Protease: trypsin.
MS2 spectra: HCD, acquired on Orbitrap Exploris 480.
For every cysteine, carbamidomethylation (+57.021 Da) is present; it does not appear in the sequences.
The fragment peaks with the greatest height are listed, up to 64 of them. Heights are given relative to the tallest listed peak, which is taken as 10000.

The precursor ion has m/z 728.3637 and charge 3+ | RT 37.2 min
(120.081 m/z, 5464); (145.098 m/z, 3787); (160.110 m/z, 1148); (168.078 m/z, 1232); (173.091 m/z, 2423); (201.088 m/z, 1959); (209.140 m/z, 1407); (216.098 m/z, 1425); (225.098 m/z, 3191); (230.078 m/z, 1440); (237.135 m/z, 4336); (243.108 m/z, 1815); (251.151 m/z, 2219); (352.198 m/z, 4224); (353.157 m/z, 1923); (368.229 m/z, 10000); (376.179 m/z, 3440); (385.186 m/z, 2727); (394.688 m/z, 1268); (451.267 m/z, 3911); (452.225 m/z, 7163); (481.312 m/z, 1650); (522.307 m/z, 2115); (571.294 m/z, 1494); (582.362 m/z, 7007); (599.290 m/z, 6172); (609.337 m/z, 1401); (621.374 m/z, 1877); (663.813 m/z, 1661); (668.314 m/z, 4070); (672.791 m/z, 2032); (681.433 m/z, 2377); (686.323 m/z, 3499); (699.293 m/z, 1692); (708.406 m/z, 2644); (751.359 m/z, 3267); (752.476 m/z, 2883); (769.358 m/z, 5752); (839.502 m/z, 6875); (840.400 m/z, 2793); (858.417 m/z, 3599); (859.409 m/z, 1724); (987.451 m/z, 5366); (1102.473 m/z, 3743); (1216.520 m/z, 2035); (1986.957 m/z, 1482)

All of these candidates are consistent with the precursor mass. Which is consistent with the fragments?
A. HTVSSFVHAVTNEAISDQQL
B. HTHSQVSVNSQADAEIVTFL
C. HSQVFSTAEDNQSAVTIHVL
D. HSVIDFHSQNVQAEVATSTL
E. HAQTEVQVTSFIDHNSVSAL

C

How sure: near certain
Assigned peaks: 120.081 imm. F; 145.098 TA-CO internal; 168.078 b3-H2O²⁺; 173.091 TA internal; 201.088 AE internal; 209.140 HV-CO internal; 216.098 SQ internal; 225.098 b2; 230.078 DN internal; 237.135 HV internal; 243.108 NQ internal; 251.151 IH internal; 352.198 TIH internal; 353.157 b3; 368.229 y3; 385.186 b7-H2O²⁺; 451.267 VTIH internal; 452.225 b4; 481.312 y4; 571.294 a5; 582.362 y5; 599.290 b5; 668.314 b6-H2O; 672.791 b12²⁺; 681.433 y6; 686.323 b6; 752.476 y7; 769.358 b7-H2O; 839.502 y8; 840.400 b8-H2O; 858.417 b8; 987.451 b9; 1102.473 b10; 1216.520 b11